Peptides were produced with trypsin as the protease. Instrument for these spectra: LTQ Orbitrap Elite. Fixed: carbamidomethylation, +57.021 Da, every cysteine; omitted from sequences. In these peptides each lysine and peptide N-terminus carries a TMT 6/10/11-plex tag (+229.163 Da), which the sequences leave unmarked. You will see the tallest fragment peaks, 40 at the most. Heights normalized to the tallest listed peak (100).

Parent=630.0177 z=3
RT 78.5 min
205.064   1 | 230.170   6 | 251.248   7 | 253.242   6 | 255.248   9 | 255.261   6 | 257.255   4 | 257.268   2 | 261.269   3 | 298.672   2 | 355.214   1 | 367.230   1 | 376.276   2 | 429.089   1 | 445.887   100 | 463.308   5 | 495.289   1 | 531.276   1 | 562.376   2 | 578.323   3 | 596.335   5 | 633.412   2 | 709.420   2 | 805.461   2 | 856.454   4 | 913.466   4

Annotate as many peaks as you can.
cleaved tag (230.170) | b4++ (298.672) | b5++ (355.214) | b1 (367.230) | y1 (376.276) | y2 (463.308) | b3 (495.289) | y3 (562.376) | b4-H2O (578.323) | b4 (596.335) | y4 (633.412) | b5 (709.420) | y6 (805.461) | b6 (856.454)

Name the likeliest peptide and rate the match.
HGATIM[+15.9949]GAVGDAVSK (firm)

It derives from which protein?
Hemoglobin subunit alpha-A (A0A3Q2D3G2), residues 60 to 74.

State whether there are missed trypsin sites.
There are none.

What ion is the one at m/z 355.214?
It is b5++ at m/z 355.214: the first 5 residues (HGATI), charge 2+.

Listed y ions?
y1, y2, y3, y4 and y6.